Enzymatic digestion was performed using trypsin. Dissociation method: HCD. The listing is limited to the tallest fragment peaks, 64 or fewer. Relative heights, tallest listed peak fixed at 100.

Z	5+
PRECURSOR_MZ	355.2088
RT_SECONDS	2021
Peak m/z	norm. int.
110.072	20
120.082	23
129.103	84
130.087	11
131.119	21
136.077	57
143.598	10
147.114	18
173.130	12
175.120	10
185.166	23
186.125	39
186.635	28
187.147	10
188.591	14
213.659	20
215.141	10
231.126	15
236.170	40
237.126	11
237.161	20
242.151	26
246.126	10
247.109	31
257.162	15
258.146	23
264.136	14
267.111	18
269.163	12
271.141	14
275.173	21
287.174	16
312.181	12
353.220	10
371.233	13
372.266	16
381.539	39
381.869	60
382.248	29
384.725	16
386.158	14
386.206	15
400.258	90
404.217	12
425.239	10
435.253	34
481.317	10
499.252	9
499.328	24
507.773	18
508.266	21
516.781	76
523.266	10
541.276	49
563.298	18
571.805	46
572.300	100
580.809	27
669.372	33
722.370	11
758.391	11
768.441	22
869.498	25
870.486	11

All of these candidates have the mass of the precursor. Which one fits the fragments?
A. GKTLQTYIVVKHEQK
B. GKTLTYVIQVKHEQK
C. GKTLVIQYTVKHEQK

Answer: C

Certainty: 0.99
What each peak is:
572.300: y9-NH3²⁺
400.258: b4
129.103: y1-H2O
516.781: y8²⁺
136.077: imm. Y
541.276: y4
571.805: y9-H2O²⁺
186.125: b2
435.253: y7²⁺
669.372: y5
382.248: b4-H2O
580.809: y9²⁺
242.151: internal IQ
869.498: y7
499.328: b5
258.146: y2-NH3
768.441: y6
508.266: y8-NH3²⁺
275.173: y2
110.072: imm. H
267.111: internal HE
507.773: y8-H2O²⁺
147.114: y1
384.725: y6²⁺
372.266: a4
287.174: b3
386.206: y3-H2O
257.162: y2-H2O
271.141: y4²⁺
269.163: b3-H2O
404.217: y3
130.087: y1-NH3
523.266: y4-H2O
481.317: b5-H2O
425.239: y10³⁺
215.141: internal TL
187.147: internal TL-CO